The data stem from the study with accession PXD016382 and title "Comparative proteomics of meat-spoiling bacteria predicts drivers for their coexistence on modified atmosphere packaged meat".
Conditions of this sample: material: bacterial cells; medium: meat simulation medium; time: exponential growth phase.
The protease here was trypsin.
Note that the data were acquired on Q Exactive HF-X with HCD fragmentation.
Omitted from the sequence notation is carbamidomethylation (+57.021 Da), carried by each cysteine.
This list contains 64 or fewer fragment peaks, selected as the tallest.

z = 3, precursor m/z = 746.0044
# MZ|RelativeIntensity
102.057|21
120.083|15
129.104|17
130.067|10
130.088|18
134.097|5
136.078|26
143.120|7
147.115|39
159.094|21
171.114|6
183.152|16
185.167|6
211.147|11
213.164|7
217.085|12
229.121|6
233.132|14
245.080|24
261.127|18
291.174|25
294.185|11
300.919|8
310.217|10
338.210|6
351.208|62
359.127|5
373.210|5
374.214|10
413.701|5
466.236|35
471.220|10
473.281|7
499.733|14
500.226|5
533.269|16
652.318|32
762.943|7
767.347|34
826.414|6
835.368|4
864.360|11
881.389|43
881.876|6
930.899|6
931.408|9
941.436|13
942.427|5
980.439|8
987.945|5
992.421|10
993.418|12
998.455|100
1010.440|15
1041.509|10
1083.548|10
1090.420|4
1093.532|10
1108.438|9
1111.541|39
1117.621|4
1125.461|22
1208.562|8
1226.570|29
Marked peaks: 147.115 y1 +K; 294.185 y2 +F; 351.208 y3 +G; 466.236 y4 +D; 652.318 y5 +W; 767.347 y6 +D; 881.389 y7 +N; 1010.440 y8 +E; 1125.461 y9 +D; 261.127 b2 +YP; 374.214 b3 +I; 473.281 b4 +V; 941.436 b8; 998.455 b9 +G; 1111.541 b10 +L; 1226.570 b11 +D; 129.104 y1-H2O; 130.088 y1-NH3; 864.360 y7-NH3; 992.421 y8-H2O; 993.418 y8-NH3; 1108.438 y9-NH3; 980.439 b9-H2O; 1093.532 b10-H2O; 1208.562 b11-H2O; 233.132 a2; 1083.548 a10; 143.120 int. GL-CO; 171.114 int. GL; 183.152 int. PI-CO; 185.167 int. IV-CO; 211.147 int. PI; 213.164 int. IV; 217.085 int. DE-CO; 229.121 int. LD; 245.080 int. DE; 310.217 int. PIV; 359.127 int. DEN; 102.057 imm(E); 120.083 imm(F); 136.078 imm(Y); 159.094 imm(W)
Hits:
  YPIVSIEDGLDENDWDGFK with an aluminium ion in place of three protons (+23.958 Da) (unlocalised) - highly likely, 85%
  something unlisted - less likely, 15%
Protein match: Enolase (eno, A0A1D2K5L8) | Position in protein: 282-300 | Organism: Brochothrix thermosphacta | Observed mass: 2234.991 Da